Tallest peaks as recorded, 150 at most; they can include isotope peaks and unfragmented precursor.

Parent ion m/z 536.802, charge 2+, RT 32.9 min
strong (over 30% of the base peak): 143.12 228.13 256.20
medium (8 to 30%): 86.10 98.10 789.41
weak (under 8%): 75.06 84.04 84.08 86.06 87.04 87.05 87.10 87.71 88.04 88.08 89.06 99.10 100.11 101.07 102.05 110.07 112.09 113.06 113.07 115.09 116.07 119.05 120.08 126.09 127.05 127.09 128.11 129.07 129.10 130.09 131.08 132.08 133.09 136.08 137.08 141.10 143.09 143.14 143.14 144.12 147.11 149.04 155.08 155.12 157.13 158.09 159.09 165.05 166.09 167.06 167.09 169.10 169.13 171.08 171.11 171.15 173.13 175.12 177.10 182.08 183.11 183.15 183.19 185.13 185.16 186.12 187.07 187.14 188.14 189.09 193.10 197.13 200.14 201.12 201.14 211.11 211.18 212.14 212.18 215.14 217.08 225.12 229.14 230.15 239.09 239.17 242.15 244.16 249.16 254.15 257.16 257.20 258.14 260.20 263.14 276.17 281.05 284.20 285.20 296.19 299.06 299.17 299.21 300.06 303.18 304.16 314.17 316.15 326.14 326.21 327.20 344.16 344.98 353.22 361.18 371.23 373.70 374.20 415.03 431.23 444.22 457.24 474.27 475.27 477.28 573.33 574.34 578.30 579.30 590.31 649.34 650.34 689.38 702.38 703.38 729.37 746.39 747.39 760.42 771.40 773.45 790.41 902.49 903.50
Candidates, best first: {"[Carbamidomethyl]-IGVPAFQQR": "80%", "INVPAFQQR": "5%", "something unlisted": "15%"}
More than one peptide fits the precursor and some of the fragments.
Matched peaks for the leading candidate:
immonium Q-NH3: 84.04
immonium L/I: 86.10
immonium L/I iso1: 87.10
immonium Q: 101.07
immonium R-NH3: 112.09
immonium F: 120.08
int. PA-CO: 141.10
a1: 143.12
a1 iso1: 144.12
y1-NH3: 158.09
int. PA: 169.10
int. VP-CO: 169.13
b1: 171.11
y1: 175.12
int. VP: 197.13
a2: 200.14
a2 iso1: 201.14
b2: 228.13
b2 iso1: 229.14
int. GVP: 254.15
a3: 299.21
y2: 303.18
b3: 327.20
y6 2+: 373.70
y6 2+ iso1: 374.20
y3: 431.23
int. PAFQ: 444.22
b5-H2O: 477.28
y4: 578.30
y4 iso1: 579.30
y5: 649.34
y5 iso1: 650.34
y6-NH3: 729.37
y6: 746.39
y6 iso1: 747.39
y8: 902.49
y8 iso1: 903.50

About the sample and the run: Proteins were proteolysed with trypsin. How were the ions fragmented? By HCD.